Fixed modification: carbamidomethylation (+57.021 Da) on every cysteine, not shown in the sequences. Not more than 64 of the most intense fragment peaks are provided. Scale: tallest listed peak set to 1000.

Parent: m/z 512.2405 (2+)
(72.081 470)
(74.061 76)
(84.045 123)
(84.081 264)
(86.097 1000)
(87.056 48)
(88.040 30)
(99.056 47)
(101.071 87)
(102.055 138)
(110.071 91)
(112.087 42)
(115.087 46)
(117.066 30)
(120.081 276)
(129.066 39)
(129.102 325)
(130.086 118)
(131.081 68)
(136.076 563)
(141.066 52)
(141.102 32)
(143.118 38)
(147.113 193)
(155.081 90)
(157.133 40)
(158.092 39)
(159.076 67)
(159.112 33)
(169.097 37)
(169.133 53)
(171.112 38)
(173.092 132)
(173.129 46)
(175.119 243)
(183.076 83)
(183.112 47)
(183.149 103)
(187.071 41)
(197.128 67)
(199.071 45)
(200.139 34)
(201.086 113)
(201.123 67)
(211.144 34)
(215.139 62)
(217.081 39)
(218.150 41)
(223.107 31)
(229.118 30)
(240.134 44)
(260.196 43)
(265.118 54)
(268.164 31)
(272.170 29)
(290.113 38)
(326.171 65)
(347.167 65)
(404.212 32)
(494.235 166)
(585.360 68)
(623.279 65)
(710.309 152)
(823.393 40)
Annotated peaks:
- 175.119: y1 +R
- 347.167: y3 +GD
- 494.235: y4 +F
- 623.279: y5 +E
- 710.309: y6 +S
- 823.393: y7 +L
- 201.086: b2 +EA
- 158.092: y1-17
- 183.076: b2-18
- 102.055: a1
- 173.092: a2
- 84.045: imm(E-18)
- 86.097: imm(L/I)
- 88.040: imm(D)
- 112.087: imm(R-17)
- 120.081: imm(F)
Match: EALSEFGDR
Reliability: firm
Competing matches: none
Modifications: none; Molecular formula: C43H66N12O17; Explained intensity: 40%; Protein's organism: Phaeocystis antarctica; Measured neutral mass: 1022.466 Da; Residues whose order the peaks leave open: E1-A2, G7-D8

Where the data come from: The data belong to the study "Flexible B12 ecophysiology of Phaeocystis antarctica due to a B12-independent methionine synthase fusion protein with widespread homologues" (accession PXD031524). Origin (species): Phaeocystis antarctica. Tryptic digests of culture proteins; trap and C18 reverse-phase nano-LC (140 min gradient) on a Q Exactive Orbitrap, data-dependent top-10 MS2, label-free. Enzymatic digestion was performed using trypsin. MS instrument: Q Exactive.